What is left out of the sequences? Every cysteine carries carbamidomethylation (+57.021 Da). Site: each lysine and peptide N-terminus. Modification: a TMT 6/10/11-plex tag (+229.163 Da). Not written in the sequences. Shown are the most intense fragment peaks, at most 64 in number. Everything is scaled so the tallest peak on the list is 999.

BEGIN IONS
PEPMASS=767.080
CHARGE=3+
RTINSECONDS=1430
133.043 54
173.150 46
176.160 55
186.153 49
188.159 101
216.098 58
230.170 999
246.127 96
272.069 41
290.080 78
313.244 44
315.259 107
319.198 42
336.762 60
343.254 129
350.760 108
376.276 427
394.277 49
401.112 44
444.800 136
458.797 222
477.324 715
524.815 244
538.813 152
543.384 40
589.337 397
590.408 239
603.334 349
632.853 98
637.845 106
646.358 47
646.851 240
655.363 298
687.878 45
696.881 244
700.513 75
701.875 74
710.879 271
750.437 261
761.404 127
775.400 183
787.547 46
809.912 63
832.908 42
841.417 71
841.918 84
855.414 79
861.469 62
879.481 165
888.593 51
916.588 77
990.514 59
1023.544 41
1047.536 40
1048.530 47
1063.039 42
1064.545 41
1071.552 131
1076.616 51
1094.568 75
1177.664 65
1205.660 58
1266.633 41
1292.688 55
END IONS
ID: LKSECESQECITK (0.99)
Modified residues: only the fixed ones
Calculated monoisotopic mass: 2298.2168 Da
Explained intensity: 68%
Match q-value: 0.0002
Residues whose order the peaks leave open: none
Explained peaks:
133.043,imm(C(cam))
216.098,int(SQ)
230.170,cleaved tag
272.069,int(EC-H2O)
290.080,int(EC)
315.259,a1+
343.254,b1+
350.760,b2++
376.276,y1+
394.277,b3++
458.797,b4++
477.324,y2+
538.813,b5++
590.408,y3+
603.334,b6++
637.845,b7-H2O++
646.851,b7++
700.513,b2+
701.875,b8-H2O++
710.879,b8++
750.437,y4+
761.404,precursor-NH3+++
775.400,b9++
787.547,b3+
855.414,b10++
861.469,y5-H2O+
879.481,y5+
888.593,a4+
916.588,b4+
990.514,y6-NH3+
1076.616,b5+
1094.568,y7+
1177.664,a6+
1205.660,b6+
1292.688,b7+

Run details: This one is from Rattus norvegicus. Experimental condition: material: whole brain. Proteins were proteolysed with trypsin. Precursors were fragmented using HCD; instrument: Orbitrap Fusion.